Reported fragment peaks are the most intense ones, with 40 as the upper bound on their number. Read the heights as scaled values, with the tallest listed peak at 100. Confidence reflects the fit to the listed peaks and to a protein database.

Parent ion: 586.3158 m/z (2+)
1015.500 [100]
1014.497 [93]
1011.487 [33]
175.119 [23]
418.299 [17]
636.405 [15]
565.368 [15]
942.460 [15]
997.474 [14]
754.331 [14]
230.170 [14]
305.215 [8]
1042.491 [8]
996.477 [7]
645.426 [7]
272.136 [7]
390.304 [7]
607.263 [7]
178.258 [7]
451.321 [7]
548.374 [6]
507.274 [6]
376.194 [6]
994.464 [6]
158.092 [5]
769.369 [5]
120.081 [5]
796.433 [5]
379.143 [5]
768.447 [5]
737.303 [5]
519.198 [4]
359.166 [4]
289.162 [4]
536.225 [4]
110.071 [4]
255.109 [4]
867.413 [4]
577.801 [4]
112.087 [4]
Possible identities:
1) [TMTpro]-LFAC[Carbamidomethyl]SNR (high)
Monoisotopic mass: 1170.6140 Da
Precursor error: +2.6 ppm
Matched intensity: 33%
Taxon: Mus musculus
Order taken from the database: none
Annotation: 112.087 -> imm(R-NH3) | 120.081 -> imm(F) | 158.092 -> y1-NH3 | 175.119 -> y1 | 272.136 -> y2-NH3 | 289.162 -> y2 | 305.215 -> cleaved tag | 359.166 -> y3-NH3 | 376.194 -> y3 | 379.143 -> FAC[Carbamidomethyl] internal | 390.304 -> a1 | 418.299 -> b1 | 519.198 -> y4-NH3 | 536.225 -> y4 | 565.368 -> b2 | 577.801 -> precursor-NH3^2 | 607.263 -> y5 | 636.405 -> b3 | 737.303 -> y6-NH3 | 754.331 -> y6 | 796.433 -> b4

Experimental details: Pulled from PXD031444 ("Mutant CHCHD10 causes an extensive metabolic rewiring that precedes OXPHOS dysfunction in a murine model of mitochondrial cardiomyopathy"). This sample is of Mus musculus origin. Sample details: material: heart. For digestion, trypsin was used. Fragmentation by HCD; spectra measured on Orbitrap Fusion Lumos.